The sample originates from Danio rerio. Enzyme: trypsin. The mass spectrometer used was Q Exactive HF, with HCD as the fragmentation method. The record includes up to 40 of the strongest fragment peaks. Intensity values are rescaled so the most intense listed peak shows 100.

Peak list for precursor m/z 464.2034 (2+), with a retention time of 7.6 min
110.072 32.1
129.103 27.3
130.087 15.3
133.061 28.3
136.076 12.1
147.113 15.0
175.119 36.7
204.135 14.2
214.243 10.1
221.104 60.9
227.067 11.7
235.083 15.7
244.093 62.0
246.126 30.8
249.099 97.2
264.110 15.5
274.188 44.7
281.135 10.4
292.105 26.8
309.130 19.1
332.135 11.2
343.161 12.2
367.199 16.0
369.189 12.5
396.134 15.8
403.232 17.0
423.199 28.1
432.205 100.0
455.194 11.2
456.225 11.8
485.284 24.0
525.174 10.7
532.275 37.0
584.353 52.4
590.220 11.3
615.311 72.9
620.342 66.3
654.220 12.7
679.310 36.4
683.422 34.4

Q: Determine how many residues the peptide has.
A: The peptide has 7 residues.

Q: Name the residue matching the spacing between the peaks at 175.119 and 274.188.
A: Here the gap is 99.069, a match for valine (V) with its residue mass of 99.068.

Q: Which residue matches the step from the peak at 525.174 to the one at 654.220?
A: It works out to 129.046, which fits glutamate (E) (residue mass 129.043).

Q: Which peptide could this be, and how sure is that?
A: [Gln->pyro-Glu]-QHM[Oxidation]EEVR
Probability: 99%

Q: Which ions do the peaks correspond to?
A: 175.119 -> y1 +R; 274.188 -> y2 +V; 403.232 -> y3 +E; 532.275 -> y4 +E; 679.310 -> y5 +M[Oxidation]; 249.099 -> b2 +[Gln->pyro-Glu]-QH; 396.134 -> b3 +M[Oxidation]; 525.174 -> b4 +E; 654.220 -> b5 +E; 615.311 -> y5-CH4SO; 332.135 -> b3-CH4SO; 590.220 -> b5-CH4SO; 221.104 -> a2; 432.205 -> p-CH4SO++; 110.072 -> imm H

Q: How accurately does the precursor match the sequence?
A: That is an error of +0.7 ppm, since the calculated m/z is 464.2031.